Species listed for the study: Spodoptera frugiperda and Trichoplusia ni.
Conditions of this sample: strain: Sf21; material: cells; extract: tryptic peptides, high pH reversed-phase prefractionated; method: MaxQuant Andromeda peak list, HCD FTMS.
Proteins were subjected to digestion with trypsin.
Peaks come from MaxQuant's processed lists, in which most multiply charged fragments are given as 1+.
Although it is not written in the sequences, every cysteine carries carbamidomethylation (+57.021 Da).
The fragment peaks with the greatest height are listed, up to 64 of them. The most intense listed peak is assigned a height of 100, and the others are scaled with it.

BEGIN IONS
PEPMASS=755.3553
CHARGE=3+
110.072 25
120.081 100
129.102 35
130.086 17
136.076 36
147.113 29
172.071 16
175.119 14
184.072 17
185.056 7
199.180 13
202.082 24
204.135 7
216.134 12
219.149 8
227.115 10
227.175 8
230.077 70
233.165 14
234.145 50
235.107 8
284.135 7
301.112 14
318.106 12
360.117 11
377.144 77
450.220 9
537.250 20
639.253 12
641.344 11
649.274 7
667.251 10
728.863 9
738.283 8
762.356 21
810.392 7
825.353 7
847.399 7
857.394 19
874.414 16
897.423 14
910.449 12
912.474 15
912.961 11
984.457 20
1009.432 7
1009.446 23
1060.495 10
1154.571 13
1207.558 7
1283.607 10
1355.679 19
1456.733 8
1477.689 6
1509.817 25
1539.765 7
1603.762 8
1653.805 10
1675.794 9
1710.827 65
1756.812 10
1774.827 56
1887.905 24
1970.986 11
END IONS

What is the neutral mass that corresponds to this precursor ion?
The m/z less the proton mass (1.00728), all multiplied by 3, is 2263.044 Da.

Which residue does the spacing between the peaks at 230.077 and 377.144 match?
Spacing 147.067 -> phenylalanine (F), residue mass 147.068.

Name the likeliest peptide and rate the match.
NDFLGNM[+15.9949]TTTSRPYISSESK
Probability: 99%

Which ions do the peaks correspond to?
120.081  imm F
129.102  y1-H2O
130.086  y1-NH3
136.076  imm Y
147.113  y1
172.071  GN internal
202.082  a2
216.134  y2-H2O
230.077  b2
234.145  y2
360.117  b3-NH3
377.144  b3
450.220  y4
537.250  y5
728.863  y13++
910.449  y8
1355.679  y12
1456.733  y13
1539.765  y14-CH4SO
1603.762  y14
1653.805  y15-CH4SO
1710.827  y16-CH4SO
1756.812  y16-H2O
1774.827  y16
1887.905  y17
1970.986  y18-CH4SO

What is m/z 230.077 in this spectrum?
The peak at m/z 230.077 is the ion b2, which here means the first 2 residues (ND), charge 1+.

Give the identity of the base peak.
The identity of the m/z 120.081 peak is imm F: the immonium ion of phenylalanine.

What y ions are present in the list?
y1, y2, y4, y5, y8, y12, y13, y14, y16 and y17.

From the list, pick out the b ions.
b2 and b3.